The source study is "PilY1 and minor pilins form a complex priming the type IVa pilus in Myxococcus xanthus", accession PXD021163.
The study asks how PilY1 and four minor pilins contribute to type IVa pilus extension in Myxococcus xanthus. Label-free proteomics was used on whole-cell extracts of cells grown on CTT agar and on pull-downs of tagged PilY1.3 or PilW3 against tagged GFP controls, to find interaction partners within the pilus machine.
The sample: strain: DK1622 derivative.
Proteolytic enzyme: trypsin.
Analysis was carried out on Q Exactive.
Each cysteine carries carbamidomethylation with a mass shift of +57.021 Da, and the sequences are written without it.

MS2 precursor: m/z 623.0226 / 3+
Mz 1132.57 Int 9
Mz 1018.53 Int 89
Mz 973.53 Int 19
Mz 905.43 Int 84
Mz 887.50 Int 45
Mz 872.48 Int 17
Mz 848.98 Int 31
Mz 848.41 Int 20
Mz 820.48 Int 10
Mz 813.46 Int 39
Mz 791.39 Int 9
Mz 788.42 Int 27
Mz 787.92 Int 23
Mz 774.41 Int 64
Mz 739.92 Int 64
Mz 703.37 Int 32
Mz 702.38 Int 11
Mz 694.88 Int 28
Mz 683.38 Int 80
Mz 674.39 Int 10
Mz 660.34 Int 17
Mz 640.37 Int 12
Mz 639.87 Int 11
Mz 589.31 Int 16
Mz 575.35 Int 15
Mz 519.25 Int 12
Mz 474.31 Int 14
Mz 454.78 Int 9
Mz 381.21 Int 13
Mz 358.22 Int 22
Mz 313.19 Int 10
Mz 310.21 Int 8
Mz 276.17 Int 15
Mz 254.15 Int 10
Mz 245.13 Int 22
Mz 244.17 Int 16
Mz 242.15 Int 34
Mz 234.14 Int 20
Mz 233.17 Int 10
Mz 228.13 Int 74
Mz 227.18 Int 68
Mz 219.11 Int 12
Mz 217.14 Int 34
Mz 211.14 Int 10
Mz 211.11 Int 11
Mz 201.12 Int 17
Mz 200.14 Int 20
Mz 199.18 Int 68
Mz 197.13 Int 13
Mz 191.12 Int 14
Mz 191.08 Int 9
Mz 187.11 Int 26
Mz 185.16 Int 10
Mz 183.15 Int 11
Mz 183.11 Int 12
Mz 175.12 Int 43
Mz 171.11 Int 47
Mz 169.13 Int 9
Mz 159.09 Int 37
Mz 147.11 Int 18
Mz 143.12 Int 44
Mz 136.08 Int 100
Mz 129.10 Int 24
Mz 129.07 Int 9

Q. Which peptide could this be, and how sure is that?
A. {"GLAFLSEQLAPARPLQR": "99%"}

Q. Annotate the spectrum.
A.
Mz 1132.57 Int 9 n/a
Mz 1018.53 Int 89 n/a
Mz 973.53 Int 19 n/a
Mz 905.43 Int 84 n/a
Mz 887.50 Int 45 n/a
Mz 872.48 Int 17 n/a
Mz 848.98 Int 31 y15^2
Mz 848.41 Int 20 n/a
Mz 820.48 Int 10 y7-17
Mz 813.46 Int 39 y14^2
Mz 791.39 Int 9 n/a
Mz 788.42 Int 27 n/a
Mz 787.92 Int 23 n/a
Mz 774.41 Int 64 n/a
Mz 739.92 Int 64 y13^2
Mz 703.37 Int 32 n/a
Mz 702.38 Int 11 n/a
Mz 694.88 Int 28 n/a
Mz 683.38 Int 80 y12^2
Mz 674.39 Int 10 n/a
Mz 660.34 Int 17 n/a
Mz 640.37 Int 12 y11^2 M+1
Mz 639.87 Int 11 y11^2
Mz 589.31 Int 16 n/a
Mz 575.35 Int 15 y10^2
Mz 519.25 Int 12 n/a
Mz 474.31 Int 14 n/a
Mz 454.78 Int 9 y8^2
Mz 381.21 Int 13 n/a
Mz 358.22 Int 22 n/a
Mz 313.19 Int 10 n/a
Mz 310.21 Int 8 n/a
Mz 276.17 Int 15 n/a
Mz 254.15 Int 10 n/a
Mz 245.13 Int 22 n/a
Mz 244.17 Int 16 n/a
Mz 242.15 Int 34 b3
Mz 234.14 Int 20 n/a
Mz 233.17 Int 10 n/a
Mz 228.13 Int 74 n/a
Mz 227.18 Int 68 n/a
Mz 219.11 Int 12 n/a
Mz 217.14 Int 34 n/a
Mz 211.14 Int 10 n/a
Mz 211.11 Int 11 n/a
Mz 201.12 Int 17 n/a
Mz 200.14 Int 20 n/a
Mz 199.18 Int 68 n/a
Mz 197.13 Int 13 n/a
Mz 191.12 Int 14 n/a
Mz 191.08 Int 9 n/a
Mz 187.11 Int 26 n/a
Mz 185.16 Int 10 n/a
Mz 183.15 Int 11 n/a
Mz 183.11 Int 12 n/a
Mz 175.12 Int 43 y1
Mz 171.11 Int 47 b2
Mz 169.13 Int 9 n/a
Mz 159.09 Int 37 n/a
Mz 147.11 Int 18 n/a
Mz 143.12 Int 44 a2
Mz 136.08 Int 100 n/a
Mz 129.10 Int 24 n/a
Mz 129.07 Int 9 n/a

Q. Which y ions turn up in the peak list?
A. y1, y8, y10, y11, y12, y13, y14 and y15.

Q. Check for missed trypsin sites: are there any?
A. No, none.

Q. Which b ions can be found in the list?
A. b2 and b3.